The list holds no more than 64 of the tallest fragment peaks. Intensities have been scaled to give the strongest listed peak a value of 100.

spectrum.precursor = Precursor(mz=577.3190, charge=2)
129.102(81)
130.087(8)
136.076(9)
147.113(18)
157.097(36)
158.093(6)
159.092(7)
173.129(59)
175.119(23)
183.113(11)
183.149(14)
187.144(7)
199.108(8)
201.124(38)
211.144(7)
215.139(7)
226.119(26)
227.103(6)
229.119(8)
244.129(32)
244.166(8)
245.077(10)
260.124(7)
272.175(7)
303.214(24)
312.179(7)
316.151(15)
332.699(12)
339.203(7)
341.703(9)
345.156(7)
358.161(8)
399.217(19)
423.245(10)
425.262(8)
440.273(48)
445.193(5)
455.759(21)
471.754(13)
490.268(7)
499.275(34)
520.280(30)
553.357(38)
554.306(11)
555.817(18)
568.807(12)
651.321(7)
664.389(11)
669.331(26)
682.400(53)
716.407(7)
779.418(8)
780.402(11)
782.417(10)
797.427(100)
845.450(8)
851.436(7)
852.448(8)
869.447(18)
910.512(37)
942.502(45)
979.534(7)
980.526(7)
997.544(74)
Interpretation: [Carbamyl]-LSLDELHRK
Confidence in the match: 99%
Elemental formula: C49H84N16O16
Error: -1.4 ppm
Matched intensity: 72%
From protein: Sodium/potassium-transporting ATPase subunit alpha-1 (ATP1A1, P05023)
Species: Homo sapiens
Measured neutral mass: 1152.623 Da
Order not shown by the fragments: none
Fragment matches: 129.102 = a_1 | 130.087 = y_1-NH3 | 147.113 = y_1 | 157.097 = b_1 | 173.129 = int. SL-CO | 183.113 = int. SL-H2O | 201.124 = int. SL | 226.119 = b_2-H2O | 229.119 = int. LD | 244.129 = b_2 | 245.077 = int. DE | 303.214 = y_2 | 316.151 = int. SLD | 332.699 = y_5-H2O++ | 339.203 = b_3-H2O | 341.703 = y_5++ | 358.161 = int. LDE | 399.217 = y_6++ | 423.245 = y_3-NH3 | 440.273 = y_3 | 445.193 = int. SLDE | 455.759 = y_7++ | 490.268 = y_8-H2O++ | 499.275 = y_8++ | 553.357 = y_4 | 568.807 = prec-NH3++ | 664.389 = y_5-H2O | 682.400 = y_5 | 779.418 = y_6-H2O | 780.402 = y_6-NH3 | 797.427 = y_6 | 910.512 = y_7 | 979.534 = y_8-H2O | 980.526 = y_8-NH3 | 997.544 = y_8

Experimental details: In terms of species, the sample is from Homo sapiens. Digestion: trypsin. Fragmentation used: HCD.